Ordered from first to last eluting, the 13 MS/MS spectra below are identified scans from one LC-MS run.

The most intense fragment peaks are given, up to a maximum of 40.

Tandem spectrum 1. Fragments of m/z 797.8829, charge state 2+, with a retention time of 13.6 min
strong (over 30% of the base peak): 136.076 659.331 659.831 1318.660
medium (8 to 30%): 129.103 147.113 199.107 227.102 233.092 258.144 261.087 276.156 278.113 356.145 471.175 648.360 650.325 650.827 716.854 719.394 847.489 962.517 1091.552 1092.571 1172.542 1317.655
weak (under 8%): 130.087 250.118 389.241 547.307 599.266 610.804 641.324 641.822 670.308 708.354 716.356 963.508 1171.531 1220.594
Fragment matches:
- y1, 147.11
- y2, 276.16
- y3, 389.24
- y5, 547.31
- y6, 648.36
- y7, 719.39
- y8, 847.49
- y9, 962.52
- y10, 1091.55
- y11, 1220.59
- y11++, 610.80
- y12, 1317.66
- y12++, 659.33
- y13++, 716.36
- b2, 278.11
- y1-H2O, 129.10
- y1-NH3, 130.09
- y2-H2O, 258.14
- y12-H2O++, 650.33
- b2-NH3, 261.09
- a2, 250.12
- PE-CO internal, 199.11
- PE internal, 227.10
- PEE internal, 356.15
- PEED internal, 471.18
- PEEDK internal, 599.27
- PEEDKA internal, 670.31
- immonium Y, 136.08
- y12-H2O++ M+1, 650.83
- y12++ M+1, 659.83
- y13++ M+1, 716.85
- y12 M+1, 1318.66
Sequence: YNPEEDKATGTLEK
Assignment confidence: high
Close rivals: none

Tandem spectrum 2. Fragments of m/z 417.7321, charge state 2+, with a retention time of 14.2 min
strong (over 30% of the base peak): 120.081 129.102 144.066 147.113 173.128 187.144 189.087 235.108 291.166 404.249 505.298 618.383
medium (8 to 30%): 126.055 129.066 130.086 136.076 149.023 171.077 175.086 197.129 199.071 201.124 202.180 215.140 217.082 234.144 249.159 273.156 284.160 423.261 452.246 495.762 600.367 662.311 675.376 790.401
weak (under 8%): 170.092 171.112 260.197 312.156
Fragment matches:
- y1, 147.11
- y2, 234.14
- y3, 291.17
- y4, 404.25
- y5, 505.30
- y6, 618.38
- b2, 217.08
- y1-H2O, 129.10
- y1-NH3, 130.09
- y3-H2O, 273.16
- y6-H2O, 600.37
- b2-H2O, 199.07
- b3-H2O, 312.16
- a2, 189.09
- IG internal, 171.11
- TI-CO internal, 187.14
- TI-H2O internal, 197.13
- TI internal, 215.14
Sequence: DTITIGSK
Assignment confidence: high
Close rivals: none

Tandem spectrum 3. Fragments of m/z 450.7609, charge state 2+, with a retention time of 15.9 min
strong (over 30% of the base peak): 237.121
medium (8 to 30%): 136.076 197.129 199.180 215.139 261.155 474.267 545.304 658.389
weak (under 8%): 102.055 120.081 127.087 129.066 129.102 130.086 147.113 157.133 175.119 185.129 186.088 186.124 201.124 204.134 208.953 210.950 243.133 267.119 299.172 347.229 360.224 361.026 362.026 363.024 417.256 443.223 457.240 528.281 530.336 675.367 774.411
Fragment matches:
- y1, 147.11
- y2, 204.13
- y3, 261.16
- y4, 360.22
- y5, 474.27
- y6, 545.30
- y7, 658.39
- b2, 243.13
- y1-H2O, 129.10
- y1-NH3, 130.09
- y2-H2O, 186.12
- y5-NH3, 457.24
- y6-NH3, 528.28
- a1, 102.06
- a2, 215.14
- IAN internal, 299.17
Sequence: EIIANVGGK
Assignment confidence: high
Close rivals: none

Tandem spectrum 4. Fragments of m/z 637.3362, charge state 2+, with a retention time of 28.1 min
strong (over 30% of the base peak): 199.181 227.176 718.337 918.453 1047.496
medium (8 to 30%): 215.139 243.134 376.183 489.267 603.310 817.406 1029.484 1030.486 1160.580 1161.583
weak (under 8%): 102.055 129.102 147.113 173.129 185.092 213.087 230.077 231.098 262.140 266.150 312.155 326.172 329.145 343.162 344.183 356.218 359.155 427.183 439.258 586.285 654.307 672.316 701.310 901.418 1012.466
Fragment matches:
- y1, 147.11
- y2, 262.14
- y3, 376.18
- y4, 489.27
- y5, 603.31
- y6, 718.34
- y7, 817.41
- y8, 918.45
- y9, 1047.50
- y10, 1160.58
- b2, 227.18
- b3, 356.22
- y1-H2O, 129.10
- y3-NH3, 359.16
- y5-NH3, 586.29
- y6-NH3, 701.31
- y9-H2O, 1029.48
- b4-H2O, 439.26
- a2, 199.18
- ET-H2O internal, 213.09
- LE-CO internal, 215.14
- DN internal, 230.08
- ET internal, 231.10
- LE internal, 243.13
- LET-H2O internal, 326.17
- VDN internal, 329.15
- DNL internal, 343.16
- LET internal, 344.18
- immonium E, 102.06
- y9-H2O M+1, 1030.49
- y10 M+1, 1161.58
Sequence: ILETVDNLNDK
Assignment confidence: high
Close rivals: none

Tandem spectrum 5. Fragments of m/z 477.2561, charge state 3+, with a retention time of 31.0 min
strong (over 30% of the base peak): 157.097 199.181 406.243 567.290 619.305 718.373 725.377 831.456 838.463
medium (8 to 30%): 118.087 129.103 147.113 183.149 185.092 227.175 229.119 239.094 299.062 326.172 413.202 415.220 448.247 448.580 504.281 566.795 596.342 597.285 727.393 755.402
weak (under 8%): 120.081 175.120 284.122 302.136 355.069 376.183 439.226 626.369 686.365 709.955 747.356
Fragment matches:
- y1, 147.11
- y3, 376.18
- y4, 504.28
- y5, 619.31
- y6, 718.37
- y7, 831.46
- y10++, 566.80
- y12+++, 448.25
- b2, 185.09
- b4, 413.20
- y1-H2O, 129.10
- a2, 157.10
- DSV-H2O internal, 284.12
- DSV internal, 302.14
- PID internal, 326.17
- IDSV internal, 415.22
- y12+++ M+1, 448.58
Sequence: SPIDSVLVDKNDK
Assignment confidence: high
Close rivals: none

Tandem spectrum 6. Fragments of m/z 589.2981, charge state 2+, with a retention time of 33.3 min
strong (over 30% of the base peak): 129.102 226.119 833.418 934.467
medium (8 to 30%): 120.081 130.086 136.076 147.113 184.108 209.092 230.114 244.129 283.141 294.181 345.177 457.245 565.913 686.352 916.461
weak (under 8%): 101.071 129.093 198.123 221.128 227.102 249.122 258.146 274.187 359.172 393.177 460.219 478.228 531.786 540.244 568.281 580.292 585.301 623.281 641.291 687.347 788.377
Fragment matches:
- y1, 147.11
- y2, 294.18
- y3, 457.25
- y4, 585.30
- y5, 686.35
- y6, 833.42
- y7, 934.47
- y8++, 531.79
- b2, 244.13
- b3, 345.18
- y1-H2O, 129.10
- y1-NH3, 130.09
- y4-NH3, 568.28
- y7-H2O, 916.46
- b2-H2O, 226.12
- b2-NH3, 227.10
- precursor-H2O++, 580.29
- TF-CO internal, 221.13
- TQ internal, 230.11
- TF internal, 249.12
- TQY internal, 393.18
- TFTQ internal, 478.23
- FTQY internal, 540.24
- immonium Q, 101.07
- immonium F, 120.08
- immonium Y, 136.08
Sequence: DKTFTQYFK
Assignment confidence: high
Close rivals: none

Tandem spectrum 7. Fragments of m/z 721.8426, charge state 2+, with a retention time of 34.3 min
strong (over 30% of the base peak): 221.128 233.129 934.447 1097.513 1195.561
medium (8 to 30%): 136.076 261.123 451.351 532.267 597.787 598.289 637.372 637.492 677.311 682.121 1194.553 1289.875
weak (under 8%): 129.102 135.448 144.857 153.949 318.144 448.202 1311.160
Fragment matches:
- y4, 448.20
- y6, 677.31
- y9, 934.45
- y10, 1097.51
- y11, 1194.55
- y11++, 597.79
- y1-H2O, 129.10
- a2, 221.13
- PY-CO internal, 233.13
- PY internal, 261.12
- PYG internal, 318.14
- immonium Y, 136.08
- y11++ M+1, 598.29
- y11 M+1, 1195.56
Sequence: TFPYGSITQGEDK
Assignment confidence: fairly high
Close rivals: none

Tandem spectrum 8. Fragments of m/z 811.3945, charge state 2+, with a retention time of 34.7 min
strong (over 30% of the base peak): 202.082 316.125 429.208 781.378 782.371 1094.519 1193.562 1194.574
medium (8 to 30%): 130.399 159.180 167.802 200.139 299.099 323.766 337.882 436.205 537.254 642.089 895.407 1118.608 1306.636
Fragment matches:
- y4, 436.21
- y5, 537.25
- y7, 781.38
- y8, 895.41
- y10, 1094.52
- y11, 1193.56
- b2, 202.08
- b3, 316.13
- b4, 429.21
- b3-NH3, 299.10
- y11 M+1, 1194.57
Sequence: NSNIVAQNPFTSDSK
Assignment confidence: high
Close rivals: none

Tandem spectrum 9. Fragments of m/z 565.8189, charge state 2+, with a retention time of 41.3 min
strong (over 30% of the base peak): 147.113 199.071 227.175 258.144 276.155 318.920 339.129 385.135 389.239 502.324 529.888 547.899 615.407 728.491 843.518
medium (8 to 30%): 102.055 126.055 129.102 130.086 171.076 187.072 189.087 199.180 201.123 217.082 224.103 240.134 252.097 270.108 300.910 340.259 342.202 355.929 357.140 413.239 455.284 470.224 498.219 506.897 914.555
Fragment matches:
- y1, 147.11
- y2, 276.16
- y3, 389.24
- y4, 502.32
- y5, 615.41
- y6, 728.49
- y7, 843.52
- y8, 914.56
- b2, 217.08
- y1-H2O, 129.10
- y1-NH3, 130.09
- y2-H2O, 258.14
- b2-H2O, 199.07
- b3-H2O, 270.11
- b4-H2O, 385.14
- b5-H2O, 498.22
- a1, 102.06
- a2, 189.09
- AD internal, 187.07
- II-CO internal, 199.18
- II internal, 227.18
- IIL internal, 340.26
- DII internal, 342.20
- ADII internal, 413.24
- DIIL internal, 455.28
Sequence: ESADIILLEK
Assignment confidence: high
Close rivals: none

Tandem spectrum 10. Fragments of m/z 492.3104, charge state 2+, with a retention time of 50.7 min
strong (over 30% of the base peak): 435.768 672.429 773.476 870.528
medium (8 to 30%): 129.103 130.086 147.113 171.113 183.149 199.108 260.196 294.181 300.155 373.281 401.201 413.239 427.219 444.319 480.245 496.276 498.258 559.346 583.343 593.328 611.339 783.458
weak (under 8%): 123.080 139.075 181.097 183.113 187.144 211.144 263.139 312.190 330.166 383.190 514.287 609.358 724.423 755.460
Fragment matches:
- y1, 147.11
- y2, 260.20
- y3, 373.28
- y4, 444.32
- y5, 559.35
- y6, 672.43
- y7, 773.48
- y8, 870.53
- y8++, 435.77
- b2, 211.14
- b3, 312.19
- b6, 611.34
- b7, 724.42
- y1-H2O, 129.10
- y1-NH3, 130.09
- y7-H2O, 755.46
- b3-H2O, 294.18
- b6-H2O, 593.33
- a2, 183.15
- a6, 583.34
- PT-CO internal, 171.11
- PT-H2O internal, 181.10
- PT internal, 199.11
- IDA internal, 300.16
- TID internal, 330.17
- TIDA internal, 401.20
- IDAL internal, 413.24
- PTID internal, 427.22
- PTIDA internal, 498.26
Sequence: IPTIDALIK
Assignment confidence: high
Close rivals: none

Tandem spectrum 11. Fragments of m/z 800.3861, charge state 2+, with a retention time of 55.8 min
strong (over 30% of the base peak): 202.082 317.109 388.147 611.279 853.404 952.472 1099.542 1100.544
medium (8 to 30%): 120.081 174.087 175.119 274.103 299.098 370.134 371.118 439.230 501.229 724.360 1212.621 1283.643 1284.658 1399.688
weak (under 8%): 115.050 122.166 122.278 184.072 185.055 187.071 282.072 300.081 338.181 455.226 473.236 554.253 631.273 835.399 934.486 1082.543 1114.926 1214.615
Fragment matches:
- y1, 175.12
- y2, 338.18
- y3, 439.23
- y4, 554.25
- y5, 611.28
- y6, 724.36
- y7, 853.40
- y8, 952.47
- y9, 1099.54
- y10, 1212.62
- b2, 202.08
- b3, 317.11
- b4, 388.15
- b5, 501.23
- y7-H2O, 835.40
- b2-H2O, 184.07
- b2-NH3, 185.06
- b3-H2O, 299.10
- b3-NH3, 300.08
- b4-H2O, 370.13
- b4-NH3, 371.12
- b6-NH3, 631.27
- a2, 174.09
- a5, 473.24
- DA internal, 187.07
- SDA internal, 274.10
- immonium F, 120.08
- y9 M+1, 1100.54
Sequence: NSDAIFVELGDTYR
Assignment confidence: high
Close rivals: none

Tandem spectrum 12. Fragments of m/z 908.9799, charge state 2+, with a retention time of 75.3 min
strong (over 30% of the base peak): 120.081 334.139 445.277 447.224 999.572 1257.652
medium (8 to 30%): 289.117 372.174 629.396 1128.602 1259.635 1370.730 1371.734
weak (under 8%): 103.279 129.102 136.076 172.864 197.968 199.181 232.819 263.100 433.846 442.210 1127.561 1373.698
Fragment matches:
- y5, 445.28
- y7, 629.40
- y11, 999.57
- y12, 1128.60
- y13, 1257.65
- y14, 1370.73
- b3, 334.14
- b4, 447.22
- y1-H2O, 129.10
- IEE internal, 372.17
- PMAAA internal, 442.21
- immonium F, 120.08
Sequence: DAFLIEEPMAAAIGAGLK
Assignment confidence: fairly high
Close rivals: none

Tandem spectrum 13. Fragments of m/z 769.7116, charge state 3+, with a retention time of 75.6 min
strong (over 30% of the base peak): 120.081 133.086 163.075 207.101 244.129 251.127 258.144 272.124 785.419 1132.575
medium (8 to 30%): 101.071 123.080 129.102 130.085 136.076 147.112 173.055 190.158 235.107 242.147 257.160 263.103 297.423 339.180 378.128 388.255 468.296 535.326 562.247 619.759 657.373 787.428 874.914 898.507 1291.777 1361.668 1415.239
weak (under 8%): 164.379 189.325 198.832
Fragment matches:
- y1, 147.11
- y3, 388.26
- y4, 535.33
- y6, 785.42
- y7, 898.51
- y9, 1132.58
- y11, 1361.67
- b2, 173.06
- b3, 272.12
- y1-H2O, 129.10
- y1-NH3, 130.09
- y2-H2O, 257.16
- y2-NH3, 258.14
- a3, 244.13
- DF-CO internal, 235.11
- IQ internal, 242.15
- DF internal, 263.10
- DFD internal, 378.13
- immonium Q, 101.07
- immonium F, 120.08
- immonium Y, 136.08
Sequence: DGVIADFDITQSM(+15.99)ISYFIQK
Assignment confidence: fairly high
Close rivals: none

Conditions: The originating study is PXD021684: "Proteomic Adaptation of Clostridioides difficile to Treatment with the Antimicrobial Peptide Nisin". Biological source: Clostridioides difficile 630. Sample details: strain: 630Δerm; genotype: wild type; material: cells; medium: brain heart infusion; treatment: none (control, before nisin); time: 0 min; extract: membrane fraction; method: Q Exactive, top10 DDA. The peptides result from digestion with trypsin. How were the ions fragmented? By HCD.